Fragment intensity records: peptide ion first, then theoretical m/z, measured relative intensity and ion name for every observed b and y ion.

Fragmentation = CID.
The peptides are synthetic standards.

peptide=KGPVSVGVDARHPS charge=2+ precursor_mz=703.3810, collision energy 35
203.103 (20) [y2+]
313.187 (10) [b7++]
340.162 (50) [y3+]
382.245 (40) [b4+]
391.201 (10) [y7++]
420.235 (20) [b9++]
469.277 (60) [b5+]
496.263 (50) [y4+]
512.762 (80) [y10++]
533.804 (70) [b11++]
562.296 (50) [y11++]
567.300 (999) [y5+]
568.345 (320) [b6+]
602.333 (320) [b12++]
610.823 (280) [y12++]
625.367 (30) [b7+]
639.333 (589) [y13++]
650.860 (160) [b13++]
682.327 (170) [y6+]
724.435 (50) [b8+]
781.395 (60) [y7+]
838.417 (509) [y8+]
839.462 (979) [b9+]
910.499 (20) [b10+]
937.485 (190) [y9+]
1024.517 (260) [y10+]
1066.600 (120) [b11+]
1123.585 (10) [y11+]
1203.659 (90) [b12+]
1220.638 (30) [y12+]
1277.660 (40) [y13+]

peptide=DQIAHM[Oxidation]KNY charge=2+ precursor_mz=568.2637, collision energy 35
182.081 (121) [y1+]
244.093 (515) [b2+]
283.140 (61) [b5++]
296.124 (91) [y2+]
354.660 (30) [y5++]
357.177 (151) [b3+]
420.705 (151) [b7++]
424.219 (91) [y3+]
428.214 (121) [b4+]
446.721 (303) [y7++]
477.727 (999) [b8++]
510.750 (424) [y8++]
571.254 (30) [y4+]
708.313 (333) [y5+]
712.308 (61) [b6+]
779.350 (363) [y6+]
840.403 (363) [b7+]
892.435 (242) [y7+]

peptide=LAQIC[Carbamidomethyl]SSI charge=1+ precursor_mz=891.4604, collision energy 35
306.166 (20) [y3+]
313.187 (280) [b3+]
426.271 (380) [b4+]
466.197 (450) [y4+]
579.281 (529) [y5+]
586.302 (679) [b5+]
673.334 (509) [b6+]
707.339 (390) [y6+]
760.366 (999) [b7+]
778.376 (120) [y7+]

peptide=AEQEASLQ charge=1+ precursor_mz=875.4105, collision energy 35
329.146 (153) [b3+]
418.230 (41) [y4+]
458.188 (61) [b4+]
529.225 (204) [b5+]
547.272 (41) [y5+]
616.257 (275) [b6+]
675.331 (112) [y6+]
729.341 (999) [b7+]

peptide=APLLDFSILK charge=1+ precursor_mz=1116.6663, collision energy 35
373.281 (70) [y3+]
395.265 (60) [b4+]
460.313 (280) [y4+]
510.292 (330) [b5+]
607.381 (829) [y5+]
657.361 (370) [b6+]
722.408 (180) [y6+]
744.393 (380) [b7+]
835.492 (410) [y7+]
857.477 (949) [b8+]
948.576 (360) [y8+]
970.561 (999) [b9+]
1045.629 (100) [y9+]

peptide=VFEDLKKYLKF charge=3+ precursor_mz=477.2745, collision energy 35
166.086 (10) [y1+]
247.144 (70) [b2+]
349.715 (20) [y5++]
470.305 (90) [y7++]
491.214 (30) [b4+]
527.818 (40) [y8++]
570.329 (20) [y4+]
592.340 (939) [y9++]
632.869 (60) [b10++]
665.874 (999) [y10++]
698.424 (20) [y5+]

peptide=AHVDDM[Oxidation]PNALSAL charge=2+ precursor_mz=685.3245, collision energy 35
203.139 (55) [y2+]
290.171 (194) [y3+]
343.134 (55) [b6++]
403.255 (166) [y4+]
423.199 (83) [b4+]
448.682 (55) [b8++]
474.292 (83) [y5+]
484.201 (361) [b9++]
538.226 (139) [b5+]
540.743 (583) [b10++]
584.259 (638) [b11++]
588.335 (166) [y6+]
619.777 (999) [b12++]
649.806 (83) [y12++]
782.314 (28) [b7+]
832.423 (83) [y8+]
896.357 (166) [b8+]
967.394 (500) [b9+]
1062.477 (55) [y10+]
1080.478 (999) [b10+]
1167.510 (416) [b11+]
1238.547 (55) [b12+]

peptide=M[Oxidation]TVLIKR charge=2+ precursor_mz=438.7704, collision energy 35
175.119 (361) [y1+]
249.090 (472) [b2+]
265.195 (42) [y4++]
303.214 (389) [y2+]
314.729 (180) [y5++]
348.159 (430) [b3+]
351.715 (42) [b6++]
365.253 (69) [y6++]
416.298 (638) [y3+]
461.243 (153) [b4+]
529.382 (999) [y4+]
574.327 (83) [b5+]
628.450 (708) [y5+]
702.422 (42) [b6+]
729.498 (97) [y6+]

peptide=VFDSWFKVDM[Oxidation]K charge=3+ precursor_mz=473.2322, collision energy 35
247.144 (90) [b2+]
294.148 (80) [y2+]
362.171 (10) [b3+]
528.763 (40) [y8++]
562.774 (70) [b9++]
586.276 (999) [y9++]
659.810 (519) [y10++]